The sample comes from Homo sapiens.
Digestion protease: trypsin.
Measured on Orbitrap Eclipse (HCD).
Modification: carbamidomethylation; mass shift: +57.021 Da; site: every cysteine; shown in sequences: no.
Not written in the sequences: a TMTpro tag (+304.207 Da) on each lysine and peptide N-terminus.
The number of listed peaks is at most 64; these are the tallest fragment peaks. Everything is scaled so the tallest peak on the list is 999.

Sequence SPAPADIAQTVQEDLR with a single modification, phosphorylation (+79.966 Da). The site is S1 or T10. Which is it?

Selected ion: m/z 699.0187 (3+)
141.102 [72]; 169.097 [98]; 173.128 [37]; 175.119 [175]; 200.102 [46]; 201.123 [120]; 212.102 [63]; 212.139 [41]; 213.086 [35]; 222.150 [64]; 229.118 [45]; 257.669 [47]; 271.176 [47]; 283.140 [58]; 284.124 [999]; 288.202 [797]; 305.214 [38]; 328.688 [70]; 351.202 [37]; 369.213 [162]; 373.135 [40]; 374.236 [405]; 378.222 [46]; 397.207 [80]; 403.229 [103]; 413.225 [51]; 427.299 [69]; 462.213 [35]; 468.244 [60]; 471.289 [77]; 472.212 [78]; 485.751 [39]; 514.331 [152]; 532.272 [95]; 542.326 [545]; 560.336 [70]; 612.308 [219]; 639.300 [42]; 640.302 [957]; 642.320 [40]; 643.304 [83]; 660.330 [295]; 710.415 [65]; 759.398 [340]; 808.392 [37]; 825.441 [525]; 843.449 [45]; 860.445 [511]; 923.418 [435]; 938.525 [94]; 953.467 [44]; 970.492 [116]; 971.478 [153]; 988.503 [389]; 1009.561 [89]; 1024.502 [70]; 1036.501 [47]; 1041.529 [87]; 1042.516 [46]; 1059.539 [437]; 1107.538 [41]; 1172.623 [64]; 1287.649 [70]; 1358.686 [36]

Looking at b3 at 640.302, y7 at 860.445 and y9 at 1059.539, the match is with S1, not with T10. Site assignment: S1 (S[Phospho]PAPADIAQTVQEDLR).

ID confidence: high
Annotated peaks: y1 175.119, y2 288.202, y3 403.229, y4 532.272, y5 660.330, y6 759.398, y7 860.445, y8 988.503, y9 1059.539, y10 1172.623, y11 1287.649, y12 1358.686, b1 472.212, b3 640.302, b5 808.392, b6 923.418, b7 1036.501, b8 1107.538, y2-NH3 271.176, y5-H2O 642.320, y5-NH3 643.304, y8-H2O 970.492, y8-NH3 971.478, y8-H2O 2+ 485.751, y9-H2O 1041.529, y9-NH3 1042.516, b2-H3PO4 471.289, b3-H3PO4 542.326, b5-H3PO4 710.415, b6-H3PO4 825.441, b7-H3PO4 938.525, b8-H3PO4 1009.561, a3 612.308, internal-PA-CO 141.102, internal-PA 169.097, internal-TV-CO 173.128, internal-AQ 200.102, internal-TV 201.123, internal-DI 229.118, internal-PAD 284.124, internal-QED 373.135, internal-PADI 397.207, internal-PADIA 468.244, cleaved tag 305.214